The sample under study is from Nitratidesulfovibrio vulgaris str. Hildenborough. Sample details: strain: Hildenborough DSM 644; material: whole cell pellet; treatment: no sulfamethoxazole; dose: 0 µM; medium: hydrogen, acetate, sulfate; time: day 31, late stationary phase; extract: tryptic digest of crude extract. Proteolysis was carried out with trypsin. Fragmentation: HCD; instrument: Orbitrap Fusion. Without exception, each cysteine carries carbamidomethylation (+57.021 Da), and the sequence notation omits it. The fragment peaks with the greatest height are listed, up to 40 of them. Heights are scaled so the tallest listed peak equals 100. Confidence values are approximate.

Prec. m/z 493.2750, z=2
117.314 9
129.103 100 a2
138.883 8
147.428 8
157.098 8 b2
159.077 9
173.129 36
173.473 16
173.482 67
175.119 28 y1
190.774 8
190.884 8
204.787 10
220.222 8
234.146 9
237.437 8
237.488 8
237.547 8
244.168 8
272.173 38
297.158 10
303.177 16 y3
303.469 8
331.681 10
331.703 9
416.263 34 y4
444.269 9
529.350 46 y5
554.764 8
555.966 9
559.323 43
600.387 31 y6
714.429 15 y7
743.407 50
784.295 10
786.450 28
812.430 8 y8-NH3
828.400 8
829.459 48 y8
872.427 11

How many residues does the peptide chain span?
Residue count: 10.

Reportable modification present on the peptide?
No, none to report.

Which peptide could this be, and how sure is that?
{"GVDNALLAGR": 0.99}

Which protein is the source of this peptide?
Endonuclease MutS2 (mutS2, Q72B48), residues 713 to 722.